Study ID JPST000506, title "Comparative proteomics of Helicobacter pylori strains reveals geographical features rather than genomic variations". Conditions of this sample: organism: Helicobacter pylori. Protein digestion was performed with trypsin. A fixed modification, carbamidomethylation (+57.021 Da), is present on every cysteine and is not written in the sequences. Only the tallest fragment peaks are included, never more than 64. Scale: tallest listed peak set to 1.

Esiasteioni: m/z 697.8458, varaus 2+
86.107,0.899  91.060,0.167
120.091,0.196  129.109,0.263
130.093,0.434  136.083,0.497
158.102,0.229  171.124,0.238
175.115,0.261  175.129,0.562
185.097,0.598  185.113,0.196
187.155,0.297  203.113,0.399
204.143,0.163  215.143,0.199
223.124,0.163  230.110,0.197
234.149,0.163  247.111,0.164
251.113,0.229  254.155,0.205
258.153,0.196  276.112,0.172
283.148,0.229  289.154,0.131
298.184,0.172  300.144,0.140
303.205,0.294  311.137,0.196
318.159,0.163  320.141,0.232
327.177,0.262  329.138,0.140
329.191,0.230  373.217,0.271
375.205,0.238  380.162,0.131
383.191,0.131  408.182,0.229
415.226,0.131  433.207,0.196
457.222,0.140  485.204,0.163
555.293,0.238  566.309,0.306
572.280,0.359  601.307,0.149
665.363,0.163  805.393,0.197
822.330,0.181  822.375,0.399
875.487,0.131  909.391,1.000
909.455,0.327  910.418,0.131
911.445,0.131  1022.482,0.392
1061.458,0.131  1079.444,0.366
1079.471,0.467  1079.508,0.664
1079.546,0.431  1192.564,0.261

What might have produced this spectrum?
TTIGISSYFYSR, secure, 99%

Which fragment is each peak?
y1 (175.115) | b2-H2O (185.097) | b3-H2O (298.184) | b4 (373.217) | y3-NH3 (408.182) | internal SSYF (485.204) | b6-H2O (555.293) | y4 (572.280) | b8-H2O (805.393) | y6 (822.375) | y7 (909.391) | y8 (1022.482) | y9-H2O (1061.458) | y9 (1079.508) | y10 (1192.564)

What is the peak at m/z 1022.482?
The peak at m/z 1022.482 is y8: the last 8 residues (ISSYFYSR), charge 1+.

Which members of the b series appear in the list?
b4.